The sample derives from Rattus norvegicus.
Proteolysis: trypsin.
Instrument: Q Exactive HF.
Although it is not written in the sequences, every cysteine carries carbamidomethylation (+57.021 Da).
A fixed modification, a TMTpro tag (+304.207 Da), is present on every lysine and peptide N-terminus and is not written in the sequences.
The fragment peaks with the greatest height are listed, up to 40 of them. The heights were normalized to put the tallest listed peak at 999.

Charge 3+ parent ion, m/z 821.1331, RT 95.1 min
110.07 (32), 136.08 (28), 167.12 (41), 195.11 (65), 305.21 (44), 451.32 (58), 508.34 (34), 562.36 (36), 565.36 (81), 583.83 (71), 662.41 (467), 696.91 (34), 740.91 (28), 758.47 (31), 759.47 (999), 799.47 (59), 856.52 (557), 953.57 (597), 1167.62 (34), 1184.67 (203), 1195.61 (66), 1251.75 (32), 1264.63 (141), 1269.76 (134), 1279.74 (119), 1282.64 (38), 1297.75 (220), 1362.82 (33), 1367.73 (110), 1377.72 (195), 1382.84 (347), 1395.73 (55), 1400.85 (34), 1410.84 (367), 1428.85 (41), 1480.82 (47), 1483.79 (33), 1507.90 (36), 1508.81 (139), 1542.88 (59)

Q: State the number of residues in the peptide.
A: 19 amino acid residues.

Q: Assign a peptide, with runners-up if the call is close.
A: TRPAS[+79.9663]AGGLSLLPPPPGGK
Confidence in the match: 98%

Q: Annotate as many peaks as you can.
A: 167.12: PP-28 internal; 195.11: PP internal; 305.21: whole tag; 451.32: y1; 508.34: y2; 562.36: b2; 565.36: y3; 662.41: y4; 759.47: y5; 799.47: b5-98; 856.52: y6; 953.57: y7; 1167.62: a9; 1184.67: b10-98; 1195.61: b9; 1264.63: b10-18; 1282.64: b10; 1297.75: b11-98; 1362.82: y11-17; 1367.73: a11; 1377.72: b11-18; 1395.73: b11; 1410.84: b12-98; 1480.82: a12; 1507.90: b13-98; 1508.81: b12

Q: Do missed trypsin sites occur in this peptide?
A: No missed cleavages.